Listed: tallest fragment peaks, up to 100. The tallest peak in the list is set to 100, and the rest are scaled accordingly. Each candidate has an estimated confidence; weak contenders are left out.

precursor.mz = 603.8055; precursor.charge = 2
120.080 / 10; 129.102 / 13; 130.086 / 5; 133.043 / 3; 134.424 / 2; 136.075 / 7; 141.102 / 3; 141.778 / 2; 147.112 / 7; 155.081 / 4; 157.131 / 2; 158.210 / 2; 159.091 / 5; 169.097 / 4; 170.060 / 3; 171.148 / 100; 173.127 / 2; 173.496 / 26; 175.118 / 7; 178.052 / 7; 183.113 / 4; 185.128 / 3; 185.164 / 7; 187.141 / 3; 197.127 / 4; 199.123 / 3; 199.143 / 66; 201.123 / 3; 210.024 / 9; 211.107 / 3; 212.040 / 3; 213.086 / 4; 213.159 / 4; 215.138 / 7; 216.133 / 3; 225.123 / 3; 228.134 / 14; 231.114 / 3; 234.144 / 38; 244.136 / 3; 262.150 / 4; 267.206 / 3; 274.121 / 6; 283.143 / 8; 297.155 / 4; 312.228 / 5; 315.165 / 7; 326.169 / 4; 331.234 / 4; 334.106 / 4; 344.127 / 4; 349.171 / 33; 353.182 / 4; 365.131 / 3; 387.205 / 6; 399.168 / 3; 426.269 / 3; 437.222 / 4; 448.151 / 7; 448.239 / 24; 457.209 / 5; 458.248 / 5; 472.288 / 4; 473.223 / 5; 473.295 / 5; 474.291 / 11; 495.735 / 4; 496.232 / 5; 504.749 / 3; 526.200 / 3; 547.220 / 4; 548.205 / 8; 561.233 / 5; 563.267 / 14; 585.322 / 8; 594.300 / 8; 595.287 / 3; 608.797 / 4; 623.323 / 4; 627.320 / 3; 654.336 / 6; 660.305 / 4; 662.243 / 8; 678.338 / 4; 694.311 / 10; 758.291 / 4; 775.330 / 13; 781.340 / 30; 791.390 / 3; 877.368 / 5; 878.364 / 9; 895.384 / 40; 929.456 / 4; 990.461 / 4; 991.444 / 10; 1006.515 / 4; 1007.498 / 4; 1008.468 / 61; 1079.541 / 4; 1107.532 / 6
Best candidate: VVLNSMDVN(deam)SK
P(correct): 99%
Other contenders: n/a
PTMs: deamidation on N9
Molecular formula: C50H87N13O19S
Calculated mass: 1205.5962 Da
Precursor mass error: +0.2 ppm
Cleavages seen: 10 of 10
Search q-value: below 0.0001
Neutral mass: 1205.596 Da
Fragment ions: 147.112 is y1; 234.144 is y2; 349.171 is y3; 448.239 is y4; 563.267 is y5; 694.311 is y6; 781.340 is y7; 895.384 is y8; 1008.468 is y9; 1107.532 is y10; 199.143 is b2; 312.228 is b3; 426.269 is b4; 129.102 is y1-H2O; 130.086 is y1-NH3; 216.133 is y2-H2O; 877.368 is y8-H2O; 878.364 is y8-NH3; 990.461 is y9-H2O; 991.444 is y9-NH3; 495.735 is y9-H2O^2; 627.320 is b6-NH3; 171.148 is a2; 595.287 is precursor-NH3^2; 185.164 is internal VL-CO; 213.159 is internal VL; 228.134 is internal LN; 297.155 is internal LNS-H2O; 315.165 is internal LNS; 334.106 is internal SMD; 448.151 is internal NSMD; 496.232 is y9-H2O^2 M+1

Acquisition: Organism(s): Mus musculus. The proteins underwent trypsin digestion. Recorded with HCD fragmentation (instrument: Orbitrap Fusion Lumos).